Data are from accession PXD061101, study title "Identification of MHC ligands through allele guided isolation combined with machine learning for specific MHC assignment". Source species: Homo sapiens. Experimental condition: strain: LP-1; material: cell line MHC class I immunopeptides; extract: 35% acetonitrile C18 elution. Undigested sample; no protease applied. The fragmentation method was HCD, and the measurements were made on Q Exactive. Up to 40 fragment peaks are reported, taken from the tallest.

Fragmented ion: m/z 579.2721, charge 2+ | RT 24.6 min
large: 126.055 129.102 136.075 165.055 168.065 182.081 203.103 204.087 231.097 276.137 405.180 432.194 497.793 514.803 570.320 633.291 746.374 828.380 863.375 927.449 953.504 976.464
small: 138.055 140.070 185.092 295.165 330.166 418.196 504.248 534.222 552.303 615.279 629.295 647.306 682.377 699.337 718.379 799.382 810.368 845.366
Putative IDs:
#1 TEVEM(ox)KEIY - firm
Formula: C50H80N10O19S; Calculated mass: 1156.5322 Da; Precursor mass error: -2.2 ppm; Bonds covered: 6 of 8; Measured neutral mass: 1156.530 Da; Order taken from the database: T1-E2, K6-E7
Peak labels: 136.075: immonium Y; 182.081: y1; 203.103: a2; 231.097: b2; 276.137: internal-M(ox)K; 295.165: y2; 330.166: b3; 405.180: internal-EM(ox)K; 432.194: b7++; 504.248: internal-VEM(ox)K; 534.222: internal-EM(ox)KE; 552.303: y4; 699.337: y5; 799.382: b7-CH4SO; 810.368: y6-H2O; 828.380: y6; 845.366: b7-H2O; 863.375: b7; 927.449: y7; 976.464: b8